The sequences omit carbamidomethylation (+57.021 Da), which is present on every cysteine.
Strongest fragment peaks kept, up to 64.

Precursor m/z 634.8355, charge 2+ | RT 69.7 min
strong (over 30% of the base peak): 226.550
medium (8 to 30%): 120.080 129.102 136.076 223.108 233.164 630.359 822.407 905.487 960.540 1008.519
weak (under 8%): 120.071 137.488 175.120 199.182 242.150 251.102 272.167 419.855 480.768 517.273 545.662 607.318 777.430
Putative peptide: SYLQFITGSPR (confidence 99%)
Calculated mass: 1267.6561 Da | Share of listed intensity explained: 35% | Backbone bonds with an ion: 7 of 10 | Observed mass: 1267.656 Da | Stretches of unproven order: S1-Y2, T7-S9
Assigned peaks: {"175.12": "y1", "272.17": "y2", "517.27": "y5", "630.36": "y6", "777.43": "y7", "905.49": "y8", "251.10": "b2", "223.11": "a2", "120.08": "Imm-F", "136.08": "Imm-Y"}

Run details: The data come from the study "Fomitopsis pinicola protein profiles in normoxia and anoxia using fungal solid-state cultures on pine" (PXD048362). Sample: Fomitopsis pinicola. Shotgun proteomics compared the brown-rot fungus Fomitopsis pinicola grown in solid-state culture on pine wood under normoxia (air) and anoxia (nitrogen). The aim was to characterise the molecular changes, including wood-degrading enzymes, induced by each atmosphere. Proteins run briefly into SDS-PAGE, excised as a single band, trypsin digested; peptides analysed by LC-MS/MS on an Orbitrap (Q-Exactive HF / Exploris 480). Enzyme: trypsin. Instrument used: Orbitrap Exploris 480.